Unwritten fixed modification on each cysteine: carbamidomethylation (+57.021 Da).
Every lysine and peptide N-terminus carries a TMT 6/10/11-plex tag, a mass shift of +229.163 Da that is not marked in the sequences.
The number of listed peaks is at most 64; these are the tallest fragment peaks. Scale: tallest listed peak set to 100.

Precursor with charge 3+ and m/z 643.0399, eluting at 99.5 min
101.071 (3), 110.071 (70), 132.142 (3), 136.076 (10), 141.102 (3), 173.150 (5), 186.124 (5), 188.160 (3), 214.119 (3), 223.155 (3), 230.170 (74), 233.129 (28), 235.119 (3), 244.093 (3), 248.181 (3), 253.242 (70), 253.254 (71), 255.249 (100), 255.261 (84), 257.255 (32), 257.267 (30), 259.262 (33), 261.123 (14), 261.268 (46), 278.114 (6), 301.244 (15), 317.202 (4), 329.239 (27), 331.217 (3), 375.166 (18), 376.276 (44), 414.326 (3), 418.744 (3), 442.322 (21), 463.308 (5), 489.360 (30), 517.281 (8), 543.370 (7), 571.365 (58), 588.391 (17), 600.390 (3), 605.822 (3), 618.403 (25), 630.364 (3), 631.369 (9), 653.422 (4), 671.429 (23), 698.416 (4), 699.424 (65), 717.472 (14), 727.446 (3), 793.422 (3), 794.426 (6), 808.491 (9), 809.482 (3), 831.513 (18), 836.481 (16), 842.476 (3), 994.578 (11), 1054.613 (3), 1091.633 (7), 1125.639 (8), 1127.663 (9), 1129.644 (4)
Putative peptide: VIEQHPYNVEIK
Probability correct: 99%
PTMs: only the fixed ones | Formula: C83[13C]8H145N19[15N]2O24 | Intensity explained: 47% | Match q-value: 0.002 | Protein's organism: Mytilus galloprovincialis | Specificity: one end was not made by the enzyme
Annotation: 230.170 tag ion | 110.071 imm H | 699.424 b4 | 571.365 b3 | 376.276 y1 | 489.360 y2 | 329.239 b1 | 618.403 y3 | 671.429 a4 | 442.322 b2 | 375.166 int(PYN) | 831.513 y5 | 836.481 b5 | 301.244 a1 | 717.472 y4 | 994.578 y6 | 136.076 imm Y | 808.491 a5 | 543.370 a3 | 1091.633 y7 | 418.744 b5^2+ | 600.390 y3-18 | 101.071 imm Q | 414.326 a2 | 605.822 b8^2+

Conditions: Sample from Mytilus galloprovincialis. Recorded for this sample: material: oocytes; multiplexed conditions: seawater control, DMSO 1.5 M, ethylene glycol 1.5 M, each cryoprotectant with flash freezing or monitored slow freezing; fraction: 4. Digestion: trypsin. Tandem mass spectra were obtained on LTQ Orbitrap Elite.